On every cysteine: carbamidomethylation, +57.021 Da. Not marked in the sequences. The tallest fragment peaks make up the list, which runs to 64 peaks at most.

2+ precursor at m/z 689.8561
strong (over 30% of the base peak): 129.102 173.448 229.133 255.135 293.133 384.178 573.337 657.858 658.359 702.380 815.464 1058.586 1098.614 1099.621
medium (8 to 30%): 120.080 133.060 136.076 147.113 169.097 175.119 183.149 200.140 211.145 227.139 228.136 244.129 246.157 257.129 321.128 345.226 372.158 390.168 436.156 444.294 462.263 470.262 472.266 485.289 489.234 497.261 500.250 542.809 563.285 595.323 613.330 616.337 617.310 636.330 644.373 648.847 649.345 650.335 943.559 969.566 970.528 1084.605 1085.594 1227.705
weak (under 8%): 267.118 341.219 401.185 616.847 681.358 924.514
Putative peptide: (ac)-MFDKLEEVVAR [confident]
Elemental formula: C61H99N15O19S
Theoretical neutral mass: 1377.6962 Da
Precursor mass error: +1.0 ppm
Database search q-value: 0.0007
Source protein: Peptide chain release factor 1 (prfA, Q8R5W0)
Residues: 9-19
Precursor neutral mass: 1377.698 Da
Assigned peaks: imm F at 120.080, y1 at 175.119, y2-NH3 at 229.133, y2 at 246.157, a2 at 293.133, b2 at 321.128, y3 at 345.226, b3 at 436.156, y4 at 444.294, y5 at 573.337, y6 at 702.380, y7 at 815.464, y8 at 943.559, y9 at 1058.586

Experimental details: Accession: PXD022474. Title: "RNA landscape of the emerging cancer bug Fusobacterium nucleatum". Sample from Fusobacterium nucleatum subsp. nucleatum ATCC 23726. The study maps the RNA landscape of Fusobacterium nucleatum and tests the regulatory sRNA FoxI by proteomics. Total protein or outer membrane fractions were analysed from bacteria carrying an empty vector, a FoxI overexpression plasmid, or a plasmid expressing the mutant FoxI-3C, with a gel region of interest analysed. Experimental condition: strain: ATCC 23726. Digest: trypsin. Fragmentation was carried out by HCD, with Orbitrap Fusion as the instrument.